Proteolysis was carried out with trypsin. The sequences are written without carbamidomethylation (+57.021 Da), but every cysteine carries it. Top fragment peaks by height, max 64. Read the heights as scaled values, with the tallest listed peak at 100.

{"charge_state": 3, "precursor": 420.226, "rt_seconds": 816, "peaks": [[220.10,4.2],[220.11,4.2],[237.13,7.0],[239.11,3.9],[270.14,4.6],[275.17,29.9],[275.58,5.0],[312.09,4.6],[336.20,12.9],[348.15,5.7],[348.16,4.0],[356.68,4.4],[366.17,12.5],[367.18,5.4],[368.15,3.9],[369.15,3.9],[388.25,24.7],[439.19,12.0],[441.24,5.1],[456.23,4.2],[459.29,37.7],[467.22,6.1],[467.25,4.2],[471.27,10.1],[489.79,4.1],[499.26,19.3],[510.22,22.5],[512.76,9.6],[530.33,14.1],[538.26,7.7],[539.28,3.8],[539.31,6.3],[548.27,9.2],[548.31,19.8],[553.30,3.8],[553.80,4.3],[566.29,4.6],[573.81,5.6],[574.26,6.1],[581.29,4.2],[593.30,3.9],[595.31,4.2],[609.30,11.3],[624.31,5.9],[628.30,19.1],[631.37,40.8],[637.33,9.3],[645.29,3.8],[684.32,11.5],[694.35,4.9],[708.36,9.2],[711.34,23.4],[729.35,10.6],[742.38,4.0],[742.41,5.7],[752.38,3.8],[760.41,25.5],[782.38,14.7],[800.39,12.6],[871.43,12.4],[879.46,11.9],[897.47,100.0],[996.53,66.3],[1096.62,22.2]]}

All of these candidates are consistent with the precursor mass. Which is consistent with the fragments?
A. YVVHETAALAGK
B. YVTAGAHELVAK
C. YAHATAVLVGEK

Option A. Count the b and y ions that match: 14 for A, 2 for B and 1 for C.

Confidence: secure, 99%
Labelled peaks: 275.17 -> y3; 336.20 -> VVH internal; 368.15 -> HET internal; 388.25 -> y4; 439.19 -> HETA internal; 459.29 -> y5; 467.22 -> VHET internal; 471.27 -> a4; 499.26 -> b4; 530.33 -> y6; 539.31 -> y11-H2O++; 548.31 -> y11++; 628.30 -> b5; 631.37 -> y7; 711.34 -> b6-H2O; 729.35 -> b6; 742.41 -> y8-H2O; 760.41 -> y8; 782.38 -> b7-H2O; 800.39 -> b7; 871.43 -> b8; 879.46 -> y9-H2O; 897.47 -> y9; 996.53 -> y10